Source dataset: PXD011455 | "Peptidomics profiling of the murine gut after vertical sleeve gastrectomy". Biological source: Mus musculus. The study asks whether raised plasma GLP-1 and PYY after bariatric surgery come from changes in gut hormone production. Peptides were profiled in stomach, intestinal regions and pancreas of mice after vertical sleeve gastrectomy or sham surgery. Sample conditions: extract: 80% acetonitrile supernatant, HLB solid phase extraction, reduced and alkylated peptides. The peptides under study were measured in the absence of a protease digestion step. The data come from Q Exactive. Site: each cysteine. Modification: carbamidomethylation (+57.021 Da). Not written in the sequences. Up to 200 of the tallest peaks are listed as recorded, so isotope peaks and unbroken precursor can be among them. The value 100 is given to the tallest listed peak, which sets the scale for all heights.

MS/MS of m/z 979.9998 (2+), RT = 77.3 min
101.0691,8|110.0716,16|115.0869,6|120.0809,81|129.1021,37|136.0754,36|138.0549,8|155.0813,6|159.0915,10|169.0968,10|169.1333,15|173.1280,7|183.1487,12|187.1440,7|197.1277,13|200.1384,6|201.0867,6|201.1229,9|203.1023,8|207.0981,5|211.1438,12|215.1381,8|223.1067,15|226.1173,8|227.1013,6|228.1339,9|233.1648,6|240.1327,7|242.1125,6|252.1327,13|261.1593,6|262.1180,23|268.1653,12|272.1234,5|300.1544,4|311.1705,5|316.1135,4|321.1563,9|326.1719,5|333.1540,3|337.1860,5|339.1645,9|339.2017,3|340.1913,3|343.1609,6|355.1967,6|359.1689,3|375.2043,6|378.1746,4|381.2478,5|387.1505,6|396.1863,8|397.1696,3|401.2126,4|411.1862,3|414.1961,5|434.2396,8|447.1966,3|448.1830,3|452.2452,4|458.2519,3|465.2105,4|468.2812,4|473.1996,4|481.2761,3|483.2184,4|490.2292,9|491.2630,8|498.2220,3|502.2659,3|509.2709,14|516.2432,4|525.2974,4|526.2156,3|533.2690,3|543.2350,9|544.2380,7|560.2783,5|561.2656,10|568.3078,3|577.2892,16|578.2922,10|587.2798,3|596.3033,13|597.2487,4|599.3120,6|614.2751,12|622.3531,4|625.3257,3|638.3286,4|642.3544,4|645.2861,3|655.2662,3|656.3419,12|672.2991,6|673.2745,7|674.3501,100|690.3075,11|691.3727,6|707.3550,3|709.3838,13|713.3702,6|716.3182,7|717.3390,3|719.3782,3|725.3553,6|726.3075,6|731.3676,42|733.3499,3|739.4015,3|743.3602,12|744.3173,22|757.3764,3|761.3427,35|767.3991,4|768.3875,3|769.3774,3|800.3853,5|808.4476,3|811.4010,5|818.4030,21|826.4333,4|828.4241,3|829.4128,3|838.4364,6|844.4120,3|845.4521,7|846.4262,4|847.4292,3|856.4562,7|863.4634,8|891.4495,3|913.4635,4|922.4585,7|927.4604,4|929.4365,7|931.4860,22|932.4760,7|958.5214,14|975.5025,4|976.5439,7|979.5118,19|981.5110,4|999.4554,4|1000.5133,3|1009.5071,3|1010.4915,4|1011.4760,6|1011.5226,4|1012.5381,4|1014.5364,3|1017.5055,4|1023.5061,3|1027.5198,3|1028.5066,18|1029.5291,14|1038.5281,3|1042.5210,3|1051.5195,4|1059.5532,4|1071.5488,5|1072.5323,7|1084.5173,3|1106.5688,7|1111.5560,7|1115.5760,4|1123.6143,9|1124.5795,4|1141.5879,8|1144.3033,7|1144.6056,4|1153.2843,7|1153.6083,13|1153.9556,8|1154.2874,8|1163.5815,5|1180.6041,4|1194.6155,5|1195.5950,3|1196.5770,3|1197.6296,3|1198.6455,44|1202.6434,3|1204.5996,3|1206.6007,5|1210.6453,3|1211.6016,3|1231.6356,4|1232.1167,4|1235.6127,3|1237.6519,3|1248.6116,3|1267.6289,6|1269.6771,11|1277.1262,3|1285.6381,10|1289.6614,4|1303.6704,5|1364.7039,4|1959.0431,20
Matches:
* FNLDAEAPAVLSGPPGSLFG (99%)
Mods: none
Elemental formula: C90H135N21O28
Calculated monoisotopic mass: 1957.9785 Da
Mass error: +3.3 ppm
Matched intensity: 45%
Backbone bonds with an ion: 12 of 19
Organism: Mus musculus
Residues the ladder does not order: F1-N2, P8-A9, P14-L18, F19-G20
Assigned peaks:
ion	m/z
imm. F	120.0809
internal GP	155.0813
internal AP	169.0968
internal LS-CO	173.1280
internal NL-CO	200.1384
internal AE	201.0867
internal LS	201.1229
y2	223.1067
internal NL	228.1339
internal LF-CO	233.1648
internal APA	240.1327
internal SGP	242.1125
internal GPP	252.1327
internal LF	261.1593
b2	262.1180
internal PAV	268.1653
internal AEA	272.1234
internal LDA	300.1544
internal DAE	316.1135
internal SGPP	339.1645
internal APAV	339.2017
internal NLD	343.1609
internal LSGP	355.1967
b3	375.2043
internal PAVL	381.2478
internal DAEA	387.1505
internal NLDA	414.1961
internal PAVLS	468.2812
b4-NH3	473.1996
b4	490.2292
internal PGSLF	502.2659
a5	533.2690
b5	561.2656
y7-H2O	656.3419
b6-H2O	672.2991
b6-NH3	673.2745
y7	674.3501
b6	690.3075
y8	731.3676
a7	733.3499
b7-NH3	744.3173
b7	761.3427
y9-H2O	800.3853
y9	818.4030
b9	929.4365
y10	931.4860
a10	1000.5133
b10-H2O	1010.4915
b10-NH3	1011.4760
y11-H2O	1012.5381
b10	1028.5066
b11	1141.5879
y13	1198.6455
b12-NH3	1211.6016
b13-H2O	1267.6289
y14	1269.6771
b13	1285.6381